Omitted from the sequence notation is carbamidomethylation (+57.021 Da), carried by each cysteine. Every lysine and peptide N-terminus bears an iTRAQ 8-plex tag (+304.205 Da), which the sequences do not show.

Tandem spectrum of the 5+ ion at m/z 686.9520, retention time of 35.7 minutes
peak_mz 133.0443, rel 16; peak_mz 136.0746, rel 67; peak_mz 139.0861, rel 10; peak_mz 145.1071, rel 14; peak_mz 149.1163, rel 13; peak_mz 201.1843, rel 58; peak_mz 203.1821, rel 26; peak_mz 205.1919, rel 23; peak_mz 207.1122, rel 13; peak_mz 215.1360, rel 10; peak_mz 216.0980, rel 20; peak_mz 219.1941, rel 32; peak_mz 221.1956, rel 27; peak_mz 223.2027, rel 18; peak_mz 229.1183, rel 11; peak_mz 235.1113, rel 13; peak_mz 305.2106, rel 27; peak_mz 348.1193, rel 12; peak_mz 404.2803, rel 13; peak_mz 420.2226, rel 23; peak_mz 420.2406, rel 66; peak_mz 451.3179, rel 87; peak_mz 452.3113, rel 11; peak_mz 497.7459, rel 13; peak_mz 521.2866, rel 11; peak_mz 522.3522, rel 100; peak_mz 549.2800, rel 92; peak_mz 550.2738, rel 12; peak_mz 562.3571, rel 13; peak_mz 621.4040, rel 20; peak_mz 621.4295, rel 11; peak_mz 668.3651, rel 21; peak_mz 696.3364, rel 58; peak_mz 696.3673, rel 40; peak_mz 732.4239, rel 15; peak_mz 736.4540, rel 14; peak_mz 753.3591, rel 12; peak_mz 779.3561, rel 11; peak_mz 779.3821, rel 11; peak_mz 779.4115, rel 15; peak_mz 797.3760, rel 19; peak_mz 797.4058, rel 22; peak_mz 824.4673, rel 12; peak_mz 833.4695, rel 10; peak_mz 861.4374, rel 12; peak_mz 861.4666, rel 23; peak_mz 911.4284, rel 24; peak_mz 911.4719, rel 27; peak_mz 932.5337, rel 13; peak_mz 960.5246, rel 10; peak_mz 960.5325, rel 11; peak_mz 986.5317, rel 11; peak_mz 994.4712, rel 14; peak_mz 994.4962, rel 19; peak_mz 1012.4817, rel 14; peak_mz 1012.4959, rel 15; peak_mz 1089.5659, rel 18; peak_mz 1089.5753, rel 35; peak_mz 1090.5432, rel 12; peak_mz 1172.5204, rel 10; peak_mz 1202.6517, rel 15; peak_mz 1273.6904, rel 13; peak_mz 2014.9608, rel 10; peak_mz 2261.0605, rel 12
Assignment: DEFTNTCPSDKEVEIAYSDVAK (confident)
Modified residues: only the fixed ones
Calculated mass: 3429.7378 Da
Mass error: -4.1 ppm
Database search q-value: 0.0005
Organism: Felis catus
Measured neutral mass: 3429.724 Da
Fragment ions:
peak_mz 133.0443, rel 16, annotation Imm-C(cam); peak_mz 136.0746, rel 67, annotation Imm-Y; peak_mz 139.0861, rel 10, annotation none; peak_mz 145.1071, rel 14, annotation none; peak_mz 149.1163, rel 13, annotation none; peak_mz 201.1843, rel 58, annotation none; peak_mz 203.1821, rel 26, annotation none; peak_mz 205.1919, rel 23, annotation none; peak_mz 207.1122, rel 13, annotation none; peak_mz 215.1360, rel 10, annotation none; peak_mz 216.0980, rel 20, annotation int. TN; peak_mz 219.1941, rel 32, annotation none; peak_mz 221.1956, rel 27, annotation none; peak_mz 223.2027, rel 18, annotation none; peak_mz 229.1183, rel 11, annotation int. EV; peak_mz 235.1113, rel 13, annotation none; peak_mz 305.2106, rel 27, annotation intact tag; peak_mz 348.1193, rel 12, annotation none; peak_mz 404.2803, rel 13, annotation none; peak_mz 420.2226, rel 23, annotation none; peak_mz 420.2406, rel 66, annotation b1; peak_mz 451.3179, rel 87, annotation y1; peak_mz 452.3113, rel 11, annotation none; peak_mz 497.7459, rel 13, annotation none; peak_mz 521.2866, rel 11, annotation a2; peak_mz 522.3522, rel 100, annotation y2; peak_mz 549.2800, rel 92, annotation b2; peak_mz 550.2738, rel 12, annotation none; peak_mz 562.3571, rel 13, annotation none; peak_mz 621.4040, rel 20, annotation none; peak_mz 621.4295, rel 11, annotation y3; peak_mz 668.3651, rel 21, annotation a3; peak_mz 696.3364, rel 58, annotation none; peak_mz 696.3673, rel 40, annotation none; peak_mz 732.4239, rel 15, annotation int. PSDK; peak_mz 736.4540, rel 14, annotation y4; peak_mz 753.3591, rel 12, annotation none; peak_mz 779.3561, rel 11, annotation none; peak_mz 779.3821, rel 11, annotation b4-H2O; peak_mz 779.4115, rel 15, annotation none; peak_mz 797.3760, rel 19, annotation none; peak_mz 797.4058, rel 22, annotation b4; peak_mz 824.4673, rel 12, annotation none; peak_mz 833.4695, rel 10, annotation none; peak_mz 861.4374, rel 12, annotation none; peak_mz 861.4666, rel 23, annotation int. PSDKE; peak_mz 911.4284, rel 24, annotation b5; peak_mz 911.4719, rel 27, annotation none; peak_mz 932.5337, rel 13, annotation none; peak_mz 960.5246, rel 10, annotation none; peak_mz 960.5325, rel 11, annotation int. PSDKEV; peak_mz 986.5317, rel 11, annotation y6; peak_mz 994.4712, rel 14, annotation b6-H2O; peak_mz 994.4962, rel 19, annotation none; peak_mz 1012.4817, rel 14, annotation none; peak_mz 1012.4959, rel 15, annotation b6; peak_mz 1089.5659, rel 18, annotation none; peak_mz 1089.5753, rel 35, annotation none; peak_mz 1090.5432, rel 12, annotation none; peak_mz 1172.5204, rel 10, annotation b7; peak_mz 1202.6517, rel 15, annotation none; peak_mz 1273.6904, rel 13, annotation none; peak_mz 2014.9608, rel 10, annotation b12-H2O; peak_mz 2261.0605, rel 12, annotation b14

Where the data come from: Source organism: Felis catus. Experimental condition: time: 7 days post-infection. Proteolytic enzyme: trypsin. Run on TripleTOF 5600.